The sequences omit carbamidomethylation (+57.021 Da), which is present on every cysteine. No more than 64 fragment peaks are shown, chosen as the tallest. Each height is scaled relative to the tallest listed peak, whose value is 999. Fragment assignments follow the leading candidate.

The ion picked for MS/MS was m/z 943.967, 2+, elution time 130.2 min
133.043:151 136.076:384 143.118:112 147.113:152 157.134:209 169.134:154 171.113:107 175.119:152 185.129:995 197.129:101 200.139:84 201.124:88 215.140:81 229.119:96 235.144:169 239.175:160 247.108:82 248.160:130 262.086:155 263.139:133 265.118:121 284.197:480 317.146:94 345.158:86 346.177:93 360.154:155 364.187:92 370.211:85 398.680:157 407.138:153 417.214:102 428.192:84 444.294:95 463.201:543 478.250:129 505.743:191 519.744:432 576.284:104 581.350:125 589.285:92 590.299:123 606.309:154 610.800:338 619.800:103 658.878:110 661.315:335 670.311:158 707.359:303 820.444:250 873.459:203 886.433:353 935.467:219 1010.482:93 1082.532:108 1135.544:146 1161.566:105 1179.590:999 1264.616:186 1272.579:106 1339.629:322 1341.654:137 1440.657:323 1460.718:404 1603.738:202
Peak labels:
y(1) 147.113
y(2) 248.160
y(4) 478.250
y(5) 606.309
y(6) 707.359
y(7) 820.444
y(8) 935.467
y(9) 1082.532
y(10) 1179.590
y(10)++ 590.299
y(11) 1339.629
y(11)++ 670.311
y(12) 1440.657
y(13) 1603.738
b(2) 185.129
b(3) 284.197
y(5)-NH3 589.285
y(10)-H2O 1161.566
y(11)-H2O++ 661.315
a(2) 157.134
internal-AV-CO 143.118
internal-AV 171.113
internal-LT-H2O 197.129
internal-DL-CO 201.124
internal-LT 215.140
internal-DL 229.119
internal-VY-CO 235.144
internal-YT-H2O 247.108
internal-TC 262.086
internal-VY 263.139
internal-YT 265.118
internal-VYT-H2O 346.177
internal-PFD 360.154
internal-VYT 364.187
Imm-C(cam) 133.043
Imm-Y 136.076
What it could be:
  IAVYTCPFDLTQTETK (near certain)
Modifications: only the fixed ones | Neutral mass: 1885.919 Da | Residues the ladder does not order: I1-A2, T13-E14

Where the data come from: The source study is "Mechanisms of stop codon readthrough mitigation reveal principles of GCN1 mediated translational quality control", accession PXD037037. The study covers Caenorhabditis elegans and Homo sapiens. Enzymatic digestion was performed using trypsin. For these measurements the instrument was Q Exactive HF and fragmentation was done by HCD.